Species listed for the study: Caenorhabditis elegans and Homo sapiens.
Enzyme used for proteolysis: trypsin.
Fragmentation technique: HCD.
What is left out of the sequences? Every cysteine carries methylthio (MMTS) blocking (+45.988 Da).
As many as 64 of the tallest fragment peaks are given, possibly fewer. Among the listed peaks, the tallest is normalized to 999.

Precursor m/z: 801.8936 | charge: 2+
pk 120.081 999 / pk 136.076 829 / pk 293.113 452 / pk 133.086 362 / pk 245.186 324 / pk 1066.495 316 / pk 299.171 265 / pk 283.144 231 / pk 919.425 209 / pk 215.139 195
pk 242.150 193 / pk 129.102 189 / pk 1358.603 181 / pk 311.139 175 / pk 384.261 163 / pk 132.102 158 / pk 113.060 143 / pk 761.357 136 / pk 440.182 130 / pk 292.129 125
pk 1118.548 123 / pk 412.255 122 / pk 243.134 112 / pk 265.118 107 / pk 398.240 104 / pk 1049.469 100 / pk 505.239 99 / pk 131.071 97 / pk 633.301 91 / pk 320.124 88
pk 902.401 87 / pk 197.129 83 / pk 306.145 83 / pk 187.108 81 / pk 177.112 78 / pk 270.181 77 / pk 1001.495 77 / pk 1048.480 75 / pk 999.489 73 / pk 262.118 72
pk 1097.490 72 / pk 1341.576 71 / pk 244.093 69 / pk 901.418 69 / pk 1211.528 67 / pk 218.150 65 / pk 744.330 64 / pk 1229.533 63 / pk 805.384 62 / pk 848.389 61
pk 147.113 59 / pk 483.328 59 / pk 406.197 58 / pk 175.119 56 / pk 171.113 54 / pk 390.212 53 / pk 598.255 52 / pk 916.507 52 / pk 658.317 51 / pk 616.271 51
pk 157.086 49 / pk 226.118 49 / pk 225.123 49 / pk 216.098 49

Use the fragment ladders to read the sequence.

The 2+ precursor ion, m/z 801.8936, has neutral mass 1601.773 Da.

The b series is read from the N-terminus and starts from a proton (1.007):
b2 262.118: +261.111 = a gap (could be F + N, in either order)
b3 390.212: +128.094 = K
b4 505.239: +115.027 = D
b5 633.301: +128.062 = Q
b6 761.357: +128.056 = Q
b7 848.389: +87.032 = S
b8 919.425: +71.036 = A
b9 1066.495: +147.070 = F
b11 1358.603: +292.108 = a gap (could be E + Y, in either order)
Subtract the last b ion from the whole peptide (MH+, less water): 226.17 = a gap consistent with L/I + L/I

What the steps support is [261.111 Da]KDQQSAF[292.108 Da][226.17 Da]; they leave the rest open.

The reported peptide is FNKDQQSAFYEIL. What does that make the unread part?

261.111 Da is FN, whose residues add up to 261.111.
292.108 Da is YE, whose residues add up to 292.106.
226.17 Da is IL, whose residues add up to 226.168.
Its calculated mass is 1601.773 Da, and the precursor gives 1601.773.

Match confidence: confident
Explained peaks: 132.102 is y1, 245.186 is y2, 262.118 is b2, 390.212 is b3, 505.239 is b4, 633.301 is b5, 761.357 is b6, 848.389 is b7, 919.425 is b8, 1066.495 is b9, 1358.603 is b11, 616.271 is b5-NH3, 744.330 is b6-NH3, 901.418 is b8-H2O, 902.401 is b8-NH3, 1048.480 is b9-H2O, 1049.469 is b9-NH3, 1341.576 is b11-NH3, 215.139 is internal EI-CO, 216.098 is internal QS, 225.123 is internal EI-H2O, 243.134 is internal EI, 244.093 is internal DQ, 265.118 is internal YE-CO, 283.144 is internal FY-CO, 293.113 is internal YE, 306.145 is internal SAF, 311.139 is internal FY, 406.197 is internal YEI, 440.182 is internal FYE, 120.081 is immonium F, 136.076 is immonium Y